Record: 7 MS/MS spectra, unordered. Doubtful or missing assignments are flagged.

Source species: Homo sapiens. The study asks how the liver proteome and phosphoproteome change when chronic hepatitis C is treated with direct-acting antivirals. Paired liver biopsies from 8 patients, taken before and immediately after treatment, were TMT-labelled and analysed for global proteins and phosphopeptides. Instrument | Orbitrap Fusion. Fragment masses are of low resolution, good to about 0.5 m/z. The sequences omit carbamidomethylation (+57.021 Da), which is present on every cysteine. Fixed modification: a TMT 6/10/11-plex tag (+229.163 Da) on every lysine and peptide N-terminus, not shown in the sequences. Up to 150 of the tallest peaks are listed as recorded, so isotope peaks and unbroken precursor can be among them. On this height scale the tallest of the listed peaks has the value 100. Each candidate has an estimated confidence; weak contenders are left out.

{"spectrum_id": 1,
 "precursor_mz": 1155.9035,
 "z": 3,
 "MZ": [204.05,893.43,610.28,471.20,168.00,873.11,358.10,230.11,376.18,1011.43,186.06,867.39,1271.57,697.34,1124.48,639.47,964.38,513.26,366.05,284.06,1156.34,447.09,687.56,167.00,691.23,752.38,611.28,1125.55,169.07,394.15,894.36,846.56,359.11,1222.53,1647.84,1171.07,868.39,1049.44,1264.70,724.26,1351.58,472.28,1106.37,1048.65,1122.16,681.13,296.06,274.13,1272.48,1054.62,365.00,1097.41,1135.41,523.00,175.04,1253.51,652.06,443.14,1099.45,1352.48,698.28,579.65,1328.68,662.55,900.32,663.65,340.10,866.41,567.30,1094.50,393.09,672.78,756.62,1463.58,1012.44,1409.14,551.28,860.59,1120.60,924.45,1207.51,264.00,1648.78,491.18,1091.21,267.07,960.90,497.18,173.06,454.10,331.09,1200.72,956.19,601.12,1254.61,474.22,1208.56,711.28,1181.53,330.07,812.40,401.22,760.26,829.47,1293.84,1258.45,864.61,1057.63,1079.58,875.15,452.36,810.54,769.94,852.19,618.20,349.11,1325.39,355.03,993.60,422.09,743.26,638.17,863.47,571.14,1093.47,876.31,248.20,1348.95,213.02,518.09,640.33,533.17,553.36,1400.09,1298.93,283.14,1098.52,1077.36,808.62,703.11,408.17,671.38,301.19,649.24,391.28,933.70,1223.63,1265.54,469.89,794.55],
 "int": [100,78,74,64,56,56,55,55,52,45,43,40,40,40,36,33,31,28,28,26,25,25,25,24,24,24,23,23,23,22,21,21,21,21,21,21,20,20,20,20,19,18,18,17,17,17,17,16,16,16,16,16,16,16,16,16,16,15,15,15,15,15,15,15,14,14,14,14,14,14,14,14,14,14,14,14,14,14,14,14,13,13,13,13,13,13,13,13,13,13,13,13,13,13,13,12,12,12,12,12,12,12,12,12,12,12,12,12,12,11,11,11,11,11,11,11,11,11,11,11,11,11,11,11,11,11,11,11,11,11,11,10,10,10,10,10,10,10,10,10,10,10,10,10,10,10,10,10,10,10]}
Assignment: QLPALDGSLM[Oxidation]GPES[Phospho]PPAQEEEAPVSPHK
Certainty: 99%
Mods: oxidation on M10 and phosphorylation on S14 | Error: -1.6 ppm | Species: Homo sapiens
Ions assigned:
| m/z | ion |
|---|---|
| 376.18 | y(1) +K |
| 513.26 | y(2) +H |
| 610.28 | y(3) +P |
| 697.34 | y(4) +S |
| 893.43 | y(6) +PV |
| 964.38 | y(7) +A |
| 1093.47 | y(8) +E |
| 1222.53 | y(9) +E |
| 1351.58 | y(10) +E |
| 1647.84 | y(13) +PAQ |
| 873.11 | y(14)^2+ +P |
| 358.10 | b(1) +Q |
| 471.20 | b(2) +L |
| 752.38 | b(5) +PAL |
| 867.39 | b(6) +D |
| 924.45 | b(7) +G |
| 1011.43 | b(8) +S |
| 1124.48 | b(9) +L |
| 1328.68 | b(11) +M[Oxidation]G |
| 551.28 | b(3)-NH3 |
| 812.40 | b(14)-H3PO4^2+ |
| 1271.57 | b(10) or y(21)^2+ |
| 472.28 | b(2) 13C |
| 611.28 | y(3) 13C |
| 698.28 | y(4) 13C |
| 868.39 | b(6) 13C |
| 894.36 | y(6) 13C |
| 1012.44 | b(8) 13C |
| 1125.55 | b(9) 13C |
| 1223.63 | y(9) 13C |
| 1352.48 | y(10) 13C |
| 1648.78 | y(13) 13C |

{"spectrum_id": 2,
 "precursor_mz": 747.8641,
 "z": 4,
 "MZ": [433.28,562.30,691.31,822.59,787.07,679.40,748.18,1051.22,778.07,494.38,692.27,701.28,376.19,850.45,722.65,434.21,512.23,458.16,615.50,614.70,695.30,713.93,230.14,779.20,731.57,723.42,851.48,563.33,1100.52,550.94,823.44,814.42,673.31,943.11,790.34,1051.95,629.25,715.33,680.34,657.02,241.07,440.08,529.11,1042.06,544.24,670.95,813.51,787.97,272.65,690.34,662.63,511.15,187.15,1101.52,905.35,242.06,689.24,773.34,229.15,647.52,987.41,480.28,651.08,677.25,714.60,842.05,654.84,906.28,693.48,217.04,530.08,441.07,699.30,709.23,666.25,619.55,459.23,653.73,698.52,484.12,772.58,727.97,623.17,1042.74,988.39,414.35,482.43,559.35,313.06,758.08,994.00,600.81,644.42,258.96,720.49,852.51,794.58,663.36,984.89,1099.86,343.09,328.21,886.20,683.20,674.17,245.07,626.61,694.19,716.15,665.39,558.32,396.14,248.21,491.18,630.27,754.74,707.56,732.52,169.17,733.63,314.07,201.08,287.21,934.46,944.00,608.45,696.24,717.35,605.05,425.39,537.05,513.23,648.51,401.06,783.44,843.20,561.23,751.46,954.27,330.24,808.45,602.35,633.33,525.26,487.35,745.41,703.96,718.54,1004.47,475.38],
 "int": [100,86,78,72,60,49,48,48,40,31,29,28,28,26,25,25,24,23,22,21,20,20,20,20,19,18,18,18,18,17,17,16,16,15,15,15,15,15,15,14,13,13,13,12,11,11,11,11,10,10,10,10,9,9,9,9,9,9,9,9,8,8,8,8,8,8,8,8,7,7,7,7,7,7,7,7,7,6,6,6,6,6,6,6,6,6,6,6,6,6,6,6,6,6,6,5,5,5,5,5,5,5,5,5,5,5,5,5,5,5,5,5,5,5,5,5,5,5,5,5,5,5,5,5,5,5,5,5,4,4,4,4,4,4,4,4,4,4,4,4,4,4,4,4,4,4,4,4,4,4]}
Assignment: GPGAPGLAHLQES[Phospho]QAGSDTDVEEGK
Certainty: 80%
Other candidates: GPGAPGLAHLQESQAGS[Phospho]DTDVEEGK (15%)
Same sequence; the site is what is uncertain.
Species: Homo sapiens
Ions assigned for the first candidate:
| m/z | ion |
|---|---|
| 376.19 | y(1) +K |
| 433.28 | y(2) +G |
| 562.30 | y(3) +E |
| 691.31 | y(4) +E |
| 790.34 | y(5) +V |
| 905.35 | y(6) +D |
| 287.21 | b(1) +G |
| 512.23 | b(4) +PGA |
| 666.25 | b(6) +PG |
| 850.45 | b(8) +LA |
| 987.41 | b(9) +H |
| 494.38 | b(9)^2+ |
| 550.94 | b(10)^2+ +L |
| 679.40 | b(12)^2+ +QE |
| 544.24 | y(3)-H2O |
| 673.31 | y(4)-H2O |
| 773.34 | y(5)-NH3 |
| 778.07 | b(14)-H3PO4^2+ |
| 813.51 | b(15)-H3PO4^2+ |
| 842.05 | b(16)-H3PO4^2+ |
| 943.11 | b(18)-H3PO4^2+ |
| 1051.22 | b(20)-H3PO4^2+ |
| 713.93 | b(13)-H3PO4^2+ or y(17)^3+ |
| 434.21 | y(2) 13C |
| 513.23 | b(4) 13C |
| 563.33 | y(3) 13C |
| 674.17 | y(4)-H2O 13C |
| 692.27 | y(4) 13C |
| 851.48 | b(8) 13C |

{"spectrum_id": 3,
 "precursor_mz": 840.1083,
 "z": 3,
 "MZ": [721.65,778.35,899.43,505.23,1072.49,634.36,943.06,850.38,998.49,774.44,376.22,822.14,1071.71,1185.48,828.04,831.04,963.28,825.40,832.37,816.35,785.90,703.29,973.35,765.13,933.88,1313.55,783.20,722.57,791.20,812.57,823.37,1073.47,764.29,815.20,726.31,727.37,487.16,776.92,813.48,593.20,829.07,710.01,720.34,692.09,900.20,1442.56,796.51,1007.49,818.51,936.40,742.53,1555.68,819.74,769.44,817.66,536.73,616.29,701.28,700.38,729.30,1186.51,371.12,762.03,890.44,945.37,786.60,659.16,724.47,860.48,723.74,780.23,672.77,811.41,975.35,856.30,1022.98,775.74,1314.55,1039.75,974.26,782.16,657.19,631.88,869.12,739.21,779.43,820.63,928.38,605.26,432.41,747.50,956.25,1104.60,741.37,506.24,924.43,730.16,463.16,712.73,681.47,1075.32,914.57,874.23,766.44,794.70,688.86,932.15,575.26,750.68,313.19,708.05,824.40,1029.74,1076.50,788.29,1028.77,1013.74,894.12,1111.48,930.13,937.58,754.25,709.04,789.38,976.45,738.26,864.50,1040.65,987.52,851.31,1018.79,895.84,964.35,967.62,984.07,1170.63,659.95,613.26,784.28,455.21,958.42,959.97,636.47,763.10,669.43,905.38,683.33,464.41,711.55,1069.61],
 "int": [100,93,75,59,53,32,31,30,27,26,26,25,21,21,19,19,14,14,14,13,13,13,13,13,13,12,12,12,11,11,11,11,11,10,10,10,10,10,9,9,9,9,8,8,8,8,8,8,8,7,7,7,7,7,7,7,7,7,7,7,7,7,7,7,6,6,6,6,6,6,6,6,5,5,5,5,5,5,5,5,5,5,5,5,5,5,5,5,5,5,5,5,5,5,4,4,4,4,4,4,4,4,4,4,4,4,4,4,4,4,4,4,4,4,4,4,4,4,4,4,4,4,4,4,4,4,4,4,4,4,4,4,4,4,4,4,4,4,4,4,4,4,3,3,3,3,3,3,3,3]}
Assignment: QSTS[Phospho]FLVLQEILESEEK
Certainty: 45%
Other candidates: QS[Phospho]TSFLVLQEILESEEK (35%); QST[Phospho]SFLVLQEILESEEK (20%)
Same sequence; the site is what is uncertain.
Species: Homo sapiens
Ions assigned for the first candidate:
| m/z | ion |
|---|---|
| 376.22 | y(1) +K |
| 505.23 | y(2) +E |
| 634.36 | y(3) +E |
| 850.38 | y(5) +ES |
| 963.28 | y(6) +L |
| 973.35 | b(6) |
| 1072.49 | b(7) +V |
| 1185.48 | b(8) +L |
| 593.20 | b(8)^2+ |
| 1313.55 | b(9) +Q |
| 1442.56 | b(10) +E |
| 1555.68 | b(11) +I |
| 778.35 | b(11)^2+ |
| 899.43 | b(13)^2+ +LE |
| 943.06 | b(14)^2+ +S |
| 703.29 | y(4)-H2O |
| 785.90 | b(12)-H3PO4^2+ |
| 933.88 | b(14)-H2O^2+ |
| 998.49 | b(15)-H2O^2+ |
| 487.16 | y(2)-H2O or b(6)^2+ |
| 721.65 | b(10)^2+ or y(4) |
| 832.37 | y(5)-H2O or a(5) |
| 506.24 | y(2) 13C |
| 851.31 | y(5) 13C |
| 964.35 | y(6) 13C |
| 974.26 | b(6) 13C |
| 1073.47 | b(7) 13C |
| 1186.51 | b(8) 13C |
| 1314.55 | b(9) 13C |

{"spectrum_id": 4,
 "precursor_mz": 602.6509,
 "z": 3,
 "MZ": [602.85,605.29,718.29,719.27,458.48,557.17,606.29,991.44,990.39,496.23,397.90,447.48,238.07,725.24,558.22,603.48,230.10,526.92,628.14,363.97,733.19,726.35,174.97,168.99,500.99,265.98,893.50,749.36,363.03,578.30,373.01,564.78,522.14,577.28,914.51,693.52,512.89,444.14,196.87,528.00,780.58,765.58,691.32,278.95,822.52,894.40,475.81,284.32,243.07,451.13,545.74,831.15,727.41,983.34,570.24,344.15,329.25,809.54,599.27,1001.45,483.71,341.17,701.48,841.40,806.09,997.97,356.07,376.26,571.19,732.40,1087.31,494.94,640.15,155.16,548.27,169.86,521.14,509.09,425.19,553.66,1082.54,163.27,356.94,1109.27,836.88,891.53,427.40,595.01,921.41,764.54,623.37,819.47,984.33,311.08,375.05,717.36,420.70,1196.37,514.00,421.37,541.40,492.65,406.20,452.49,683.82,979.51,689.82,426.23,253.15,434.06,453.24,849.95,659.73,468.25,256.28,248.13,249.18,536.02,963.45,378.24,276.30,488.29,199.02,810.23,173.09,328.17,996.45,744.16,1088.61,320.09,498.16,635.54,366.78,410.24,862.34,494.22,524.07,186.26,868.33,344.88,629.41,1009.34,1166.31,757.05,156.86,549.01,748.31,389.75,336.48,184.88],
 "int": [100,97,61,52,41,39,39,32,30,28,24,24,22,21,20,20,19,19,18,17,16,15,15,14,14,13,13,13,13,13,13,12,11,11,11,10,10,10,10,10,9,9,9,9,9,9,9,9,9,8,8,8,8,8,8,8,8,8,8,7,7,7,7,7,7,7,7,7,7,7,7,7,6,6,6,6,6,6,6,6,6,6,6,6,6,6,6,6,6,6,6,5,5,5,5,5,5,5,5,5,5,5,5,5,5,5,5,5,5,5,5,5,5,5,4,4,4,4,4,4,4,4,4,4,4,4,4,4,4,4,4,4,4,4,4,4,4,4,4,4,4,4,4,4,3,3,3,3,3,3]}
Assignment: IDFIPVS[Phospho]PAPSPTR
Certainty: 99%
Mods: phosphorylation on S7 | Error: -1.0 ppm | Species: Homo sapiens
Ions assigned:
| m/z | ion |
|---|---|
| 174.97 | y(1) +R |
| 373.01 | y(3) +PT |
| 557.17 | y(5) +PS |
| 628.14 | y(6) +A |
| 725.24 | y(7) +P |
| 363.03 | y(7)^2+ |
| 991.44 | y(9) +VS[Phospho] |
| 496.23 | y(9)^2+ |
| 605.29 | b(3) +IDF |
| 718.29 | b(4) +I |
| 914.51 | b(6) +PV |
| 990.39 | y(10)-H3PO4 |
| 577.28 | a(3) |
| 570.24 | p-H3PO4^3+ |
| 606.29 | b(3) 13C |

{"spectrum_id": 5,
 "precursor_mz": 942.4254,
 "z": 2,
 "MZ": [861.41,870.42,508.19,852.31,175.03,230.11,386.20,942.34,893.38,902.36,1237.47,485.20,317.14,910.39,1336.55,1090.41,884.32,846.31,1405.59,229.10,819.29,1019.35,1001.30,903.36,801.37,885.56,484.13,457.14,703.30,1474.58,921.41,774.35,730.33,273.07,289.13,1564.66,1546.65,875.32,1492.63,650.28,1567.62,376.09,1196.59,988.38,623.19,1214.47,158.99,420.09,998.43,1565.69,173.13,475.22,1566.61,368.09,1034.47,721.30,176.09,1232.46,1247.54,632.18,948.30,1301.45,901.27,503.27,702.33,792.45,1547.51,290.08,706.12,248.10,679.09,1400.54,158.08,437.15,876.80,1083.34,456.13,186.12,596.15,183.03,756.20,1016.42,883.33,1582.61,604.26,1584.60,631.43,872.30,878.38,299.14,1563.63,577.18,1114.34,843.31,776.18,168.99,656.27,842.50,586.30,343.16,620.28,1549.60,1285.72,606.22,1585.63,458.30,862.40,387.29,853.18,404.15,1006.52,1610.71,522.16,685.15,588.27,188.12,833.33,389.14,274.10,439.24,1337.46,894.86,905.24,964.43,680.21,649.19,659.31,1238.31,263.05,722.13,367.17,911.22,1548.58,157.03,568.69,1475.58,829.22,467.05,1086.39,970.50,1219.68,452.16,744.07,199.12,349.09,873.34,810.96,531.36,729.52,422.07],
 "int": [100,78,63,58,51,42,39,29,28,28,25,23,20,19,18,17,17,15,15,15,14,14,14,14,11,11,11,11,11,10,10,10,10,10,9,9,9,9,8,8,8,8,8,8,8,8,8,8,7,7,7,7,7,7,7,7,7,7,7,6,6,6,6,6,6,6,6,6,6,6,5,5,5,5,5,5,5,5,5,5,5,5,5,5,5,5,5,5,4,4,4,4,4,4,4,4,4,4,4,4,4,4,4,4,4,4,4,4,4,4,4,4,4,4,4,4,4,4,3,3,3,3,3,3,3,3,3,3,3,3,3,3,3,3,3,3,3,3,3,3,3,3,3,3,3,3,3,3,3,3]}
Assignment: SS[Phospho]VFAAEIM[Oxidation]DAFDR
Certainty: 98%
Mods: phosphorylation on S2 and oxidation on M9 | Error: -0.7 ppm | Species: Homo sapiens
Ions assigned:
| m/z | ion |
|---|---|
| 175.03 | y(1) +R |
| 290.08 | y(2) +D |
| 437.15 | y(3) +F |
| 508.19 | y(4) +A |
| 623.19 | y(5) +D |
| 883.33 | y(7) +IM[Oxidation] |
| 1083.34 | y(9) +AE |
| 1301.45 | y(11) +FA |
| 1400.54 | y(12) +V |
| 1567.62 | y(13) +S[Phospho] |
| 317.14 | b(1) +S |
| 484.13 | b(2) +S[Phospho] |
| 730.33 | b(4) +VF |
| 801.37 | b(5) +A |
| 872.30 | b(6) +A |
| 1001.30 | b(7) +E |
| 157.03 | y(1)-H2O |
| 158.08 | y(1)-NH3 |
| 273.07 | y(2)-NH3 |
| 420.09 | y(3)-NH3 |
| 606.22 | y(5)-NH3 |
| 1549.60 | y(13)-H2O |
| 386.20 | b(2)-H3PO4 |
| 485.20 | b(3)-H3PO4 |
| 703.30 | b(5)-H3PO4 |
| 774.35 | b(6)-H3PO4 |
| 1016.42 | b(8)-H3PO4 |
| 289.13 | a(1) |
| 456.13 | a(2) |
| 702.33 | a(4) |
| 893.38 | p-H3PO4^2+ |
| 387.29 | b(2)-H3PO4 13C |
| 873.34 | b(6) 13C |

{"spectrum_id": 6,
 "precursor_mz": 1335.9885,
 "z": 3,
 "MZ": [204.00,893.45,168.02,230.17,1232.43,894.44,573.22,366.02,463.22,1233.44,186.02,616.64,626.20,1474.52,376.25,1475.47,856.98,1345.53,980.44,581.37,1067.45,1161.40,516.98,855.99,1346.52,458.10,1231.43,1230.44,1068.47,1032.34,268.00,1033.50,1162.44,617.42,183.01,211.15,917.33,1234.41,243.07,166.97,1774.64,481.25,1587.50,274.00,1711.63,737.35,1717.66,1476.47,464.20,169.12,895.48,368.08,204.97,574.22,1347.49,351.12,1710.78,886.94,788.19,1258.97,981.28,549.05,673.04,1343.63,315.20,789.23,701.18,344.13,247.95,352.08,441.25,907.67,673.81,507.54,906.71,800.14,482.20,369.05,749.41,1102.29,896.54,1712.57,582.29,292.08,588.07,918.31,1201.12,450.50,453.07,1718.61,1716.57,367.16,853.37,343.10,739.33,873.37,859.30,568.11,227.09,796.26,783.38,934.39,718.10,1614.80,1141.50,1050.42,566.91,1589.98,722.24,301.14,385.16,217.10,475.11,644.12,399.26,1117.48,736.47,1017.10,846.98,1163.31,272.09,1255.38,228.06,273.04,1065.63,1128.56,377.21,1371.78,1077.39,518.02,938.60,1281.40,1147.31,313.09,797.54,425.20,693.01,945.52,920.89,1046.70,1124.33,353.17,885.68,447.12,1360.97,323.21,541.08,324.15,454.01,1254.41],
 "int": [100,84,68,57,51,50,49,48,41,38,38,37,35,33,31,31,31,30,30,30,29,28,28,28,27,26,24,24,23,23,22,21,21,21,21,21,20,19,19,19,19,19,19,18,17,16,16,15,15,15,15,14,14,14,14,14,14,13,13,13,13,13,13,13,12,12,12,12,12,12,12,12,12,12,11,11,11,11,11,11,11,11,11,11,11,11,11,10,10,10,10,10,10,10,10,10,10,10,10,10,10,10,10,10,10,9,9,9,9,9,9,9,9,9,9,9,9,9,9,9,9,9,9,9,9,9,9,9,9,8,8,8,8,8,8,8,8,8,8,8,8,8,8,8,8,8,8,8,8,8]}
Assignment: LDDQSEDEALELEGPLITPGSGS[Phospho]IYSSPGLYSK
Certainty: 40%
Other candidates: LDDQSEDEALELEGPLITPGS[Phospho]GSIYSSPGLYSK (35%); LDDQSEDEALELEGPLIT[Phospho]PGSGSIYSSPGLYSK (25%)
Same sequence; the site is what is uncertain.
Species: Homo sapiens
Ions assigned for the first candidate:
| m/z | ion |
|---|---|
| 376.25 | y(1) +K |
| 463.22 | y(2) +S |
| 626.20 | y(3) +Y |
| 739.33 | y(4) +L |
| 796.26 | y(5) +G |
| 893.45 | y(6) +P |
| 447.12 | y(6)^2+ |
| 980.44 | y(7) +S |
| 1067.45 | y(8) +S |
| 1230.44 | y(9) +Y |
| 1343.63 | y(10) +I |
| 1711.63 | y(14) |
| 1117.48 | y(19)^2+ |
| 343.10 | b(1) +L |
| 458.10 | b(2) +D |
| 573.22 | b(3) +D |
| 701.18 | b(4) +Q |
| 917.33 | b(6) +SE |
| 1032.34 | b(7) +D |
| 1161.40 | b(8) +E |
| 1232.43 | b(9) +A |
| 616.64 | b(9)^2+ |
| 1345.53 | b(10) +L |
| 1474.52 | b(11) +E |
| 1050.42 | y(8)-NH3 |
| 1710.78 | y(15)-H3PO4 |
| 315.20 | a(1) |
| 377.21 | y(1) 13C |
| 464.20 | y(2) 13C |
| 574.22 | b(3) 13C |
| 894.44 | y(6) 13C |
| 918.31 | b(6) 13C |
| 981.28 | y(7) 13C |
| 1162.44 | b(8) 13C |
| 1233.44 | b(9) 13C |
| 1346.52 | b(10) 13C |
| 1475.47 | b(11) 13C |
| 1712.57 | y(14) 13C |

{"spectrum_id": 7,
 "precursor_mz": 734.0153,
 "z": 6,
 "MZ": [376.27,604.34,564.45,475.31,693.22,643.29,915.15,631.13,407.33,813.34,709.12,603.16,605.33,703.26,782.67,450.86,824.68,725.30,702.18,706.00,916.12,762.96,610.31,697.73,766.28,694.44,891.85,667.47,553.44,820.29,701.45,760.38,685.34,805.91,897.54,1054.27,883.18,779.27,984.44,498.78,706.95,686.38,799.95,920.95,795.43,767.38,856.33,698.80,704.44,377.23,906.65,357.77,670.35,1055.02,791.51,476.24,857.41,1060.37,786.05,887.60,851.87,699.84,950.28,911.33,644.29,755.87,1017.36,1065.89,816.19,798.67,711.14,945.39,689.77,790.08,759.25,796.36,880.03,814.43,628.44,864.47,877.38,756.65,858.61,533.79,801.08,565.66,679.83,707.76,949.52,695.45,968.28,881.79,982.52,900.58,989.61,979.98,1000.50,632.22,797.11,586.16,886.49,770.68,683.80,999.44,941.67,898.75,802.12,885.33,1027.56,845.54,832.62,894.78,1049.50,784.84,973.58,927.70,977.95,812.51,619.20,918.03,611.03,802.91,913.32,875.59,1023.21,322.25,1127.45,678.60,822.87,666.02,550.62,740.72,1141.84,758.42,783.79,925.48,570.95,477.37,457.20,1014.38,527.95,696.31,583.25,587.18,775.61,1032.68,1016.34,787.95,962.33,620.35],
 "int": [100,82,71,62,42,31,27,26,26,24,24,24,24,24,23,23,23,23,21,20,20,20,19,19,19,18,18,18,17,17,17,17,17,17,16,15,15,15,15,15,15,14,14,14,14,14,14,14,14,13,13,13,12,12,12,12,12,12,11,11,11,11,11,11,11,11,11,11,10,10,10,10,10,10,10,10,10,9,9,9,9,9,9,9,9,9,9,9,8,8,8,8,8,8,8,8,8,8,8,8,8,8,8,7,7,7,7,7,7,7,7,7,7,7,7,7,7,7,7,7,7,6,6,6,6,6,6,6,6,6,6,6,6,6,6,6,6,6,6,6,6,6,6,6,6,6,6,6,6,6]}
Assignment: no peptide assigned